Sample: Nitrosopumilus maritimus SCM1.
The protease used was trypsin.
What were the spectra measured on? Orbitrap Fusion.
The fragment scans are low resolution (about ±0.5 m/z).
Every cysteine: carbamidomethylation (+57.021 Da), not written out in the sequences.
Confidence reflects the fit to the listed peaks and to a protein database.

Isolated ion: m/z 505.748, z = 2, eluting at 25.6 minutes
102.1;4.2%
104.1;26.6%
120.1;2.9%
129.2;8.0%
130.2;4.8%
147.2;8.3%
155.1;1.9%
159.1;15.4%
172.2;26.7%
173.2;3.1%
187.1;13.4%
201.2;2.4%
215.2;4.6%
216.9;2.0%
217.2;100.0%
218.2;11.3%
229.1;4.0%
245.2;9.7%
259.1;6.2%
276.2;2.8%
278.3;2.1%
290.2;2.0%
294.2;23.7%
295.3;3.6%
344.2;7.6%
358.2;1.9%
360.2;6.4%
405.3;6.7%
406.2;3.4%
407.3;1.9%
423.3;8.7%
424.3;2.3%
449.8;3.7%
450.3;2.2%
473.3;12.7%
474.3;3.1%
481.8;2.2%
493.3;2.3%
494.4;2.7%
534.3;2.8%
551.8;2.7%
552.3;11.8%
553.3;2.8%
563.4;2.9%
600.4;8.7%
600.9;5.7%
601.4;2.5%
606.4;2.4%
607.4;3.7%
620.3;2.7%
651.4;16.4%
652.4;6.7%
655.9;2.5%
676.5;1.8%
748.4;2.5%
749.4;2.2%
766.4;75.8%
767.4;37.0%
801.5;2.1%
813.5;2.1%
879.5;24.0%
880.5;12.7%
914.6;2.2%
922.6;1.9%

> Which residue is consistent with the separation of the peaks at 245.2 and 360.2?
The interval measures 115.0 and matches aspartate (D), residue mass 115.0.

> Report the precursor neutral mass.
1009.481 Da. Working: subtract the proton mass 1.00728 from the m/z, then multiply by 2.

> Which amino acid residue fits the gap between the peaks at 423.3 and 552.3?
Between the peaks lies a gap of 129.0, matching glutamate (E), for which the residue mass is 129.0.

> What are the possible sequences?
MIDVEEFK - 0.99

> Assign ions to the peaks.
217.2: a(2)
766.4: y(6)
767.4: y(6) 13C
879.5: y(7)
294.2: y(2)
651.4: y(5)
880.5: y(7) 13C
552.3: y(4)
245.2: b(2)
423.3: y(3)
147.2: y(1)
129.2: y(1)-18
652.4: y(5) 13C
405.3: y(3)-18
360.2: b(3)
120.1: immonium F
534.3: y(4)-18
553.3: y(4) 13C
276.2: y(2)-18
748.4: y(6)-18
424.3: y(3) 13C

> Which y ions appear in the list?
y1, y2, y3, y4, y5, y6 and y7.

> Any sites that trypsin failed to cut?
Missed cleavages: none.